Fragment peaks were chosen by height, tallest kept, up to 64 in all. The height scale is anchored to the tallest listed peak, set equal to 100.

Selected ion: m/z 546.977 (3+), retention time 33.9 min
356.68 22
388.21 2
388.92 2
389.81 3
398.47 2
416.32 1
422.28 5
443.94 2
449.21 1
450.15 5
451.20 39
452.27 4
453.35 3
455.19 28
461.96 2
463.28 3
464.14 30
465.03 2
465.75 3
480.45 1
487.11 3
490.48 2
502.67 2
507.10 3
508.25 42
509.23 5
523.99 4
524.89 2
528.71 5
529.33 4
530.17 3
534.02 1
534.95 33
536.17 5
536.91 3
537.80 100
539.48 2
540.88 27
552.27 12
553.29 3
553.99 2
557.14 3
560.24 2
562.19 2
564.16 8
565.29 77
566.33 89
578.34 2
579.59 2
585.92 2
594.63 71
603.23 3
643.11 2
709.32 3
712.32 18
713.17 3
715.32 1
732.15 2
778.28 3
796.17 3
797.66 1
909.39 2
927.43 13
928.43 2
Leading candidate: (+304.21)-SAVFSMFGGK(+304.21) (confidence 99%)
Modified residues: an iTRAQ 8-plex tag on the N-terminus and an iTRAQ 8-plex tag on K10; Molecular formula: C61[13C]14H119N17[15N]2O19S; Matched intensity: 80%; Bond coverage: 8 of 9; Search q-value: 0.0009; Precursor neutral mass: 1637.909 Da; Cleavage: one end was not made by the enzyme; Order not fixed by the main ion series: S1-A2
Labelled peaks: 356.68 [y4²⁺]; 422.28 [y5²⁺]; 451.20 [y1]; 452.27 [y1 M+1]; 455.19 [b6-H2O²⁺]; 463.28 [b2]; 464.14 [b6²⁺]; 465.75 [y6²⁺]; 508.25 [y2]; 509.23 [y2 M+1]; 537.80 [b7²⁺]; 540.88 [prec-H2O³⁺]; 562.19 [b3]; 565.29 [y3]; 566.33 [b8²⁺]; 594.63 [b9²⁺]; 709.32 [b4]; 712.32 [y4]; 713.17 [y4 M+1]; 927.43 [b6]; 928.43 [b6 M+1]

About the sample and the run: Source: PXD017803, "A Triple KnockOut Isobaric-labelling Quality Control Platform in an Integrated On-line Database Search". This one is from Saccharomyces cerevisiae. The protease used was trypsin. The data were collected using CID fragmentation. Expect fragment mass errors of up to 0.5 m/z.